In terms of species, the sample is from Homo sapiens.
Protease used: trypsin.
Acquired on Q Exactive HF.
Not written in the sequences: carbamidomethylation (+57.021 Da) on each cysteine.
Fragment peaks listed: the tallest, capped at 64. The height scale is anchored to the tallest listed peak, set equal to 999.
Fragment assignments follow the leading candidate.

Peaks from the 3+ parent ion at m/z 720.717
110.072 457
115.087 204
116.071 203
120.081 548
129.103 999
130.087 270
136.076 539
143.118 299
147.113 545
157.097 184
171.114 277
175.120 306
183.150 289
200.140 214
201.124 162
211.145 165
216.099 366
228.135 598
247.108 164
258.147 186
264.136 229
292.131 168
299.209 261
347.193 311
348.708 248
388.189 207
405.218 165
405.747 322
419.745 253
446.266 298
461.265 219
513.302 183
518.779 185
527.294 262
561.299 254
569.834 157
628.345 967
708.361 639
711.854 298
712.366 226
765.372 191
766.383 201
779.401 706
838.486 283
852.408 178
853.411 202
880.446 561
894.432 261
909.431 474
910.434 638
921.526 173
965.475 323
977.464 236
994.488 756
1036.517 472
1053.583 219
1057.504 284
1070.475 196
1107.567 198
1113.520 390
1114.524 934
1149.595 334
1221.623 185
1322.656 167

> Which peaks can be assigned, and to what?
- y1, 147.113
- y3, 347.193
- y4, 446.266
- y5, 561.299
- y6, 708.361
- y7, 779.401
- y8, 880.446
- y9, 994.488
- y10, 1107.567
- y11, 1221.623
- y12, 1322.656
- b5, 628.345
- b7, 838.486
- b7^2+, 419.745
- b9, 1053.583
- b9^2+, 527.294
- y1-H2O, 129.103
- y1-NH3, 130.087
- y2-H2O, 258.147
- y9-NH3, 977.464
- b8-H2O, 921.526
- b8-H2O^2+, 461.265
- b9-NH3^2+, 518.779
- immonium F, 120.081

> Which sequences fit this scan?
LRKDDPLTNLNTAFDVAEK, probability 0.99

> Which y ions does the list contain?
y1, y3, y4, y5, y6, y7, y8, y9, y10, y11 and y12.

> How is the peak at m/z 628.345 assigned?
Ion b5 is the peak at m/z 628.345: the first 5 residues (LRKDD), charge 1+.

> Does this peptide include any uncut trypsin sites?
The enzyme failed to cut after R2 and K3, giving a count of 2.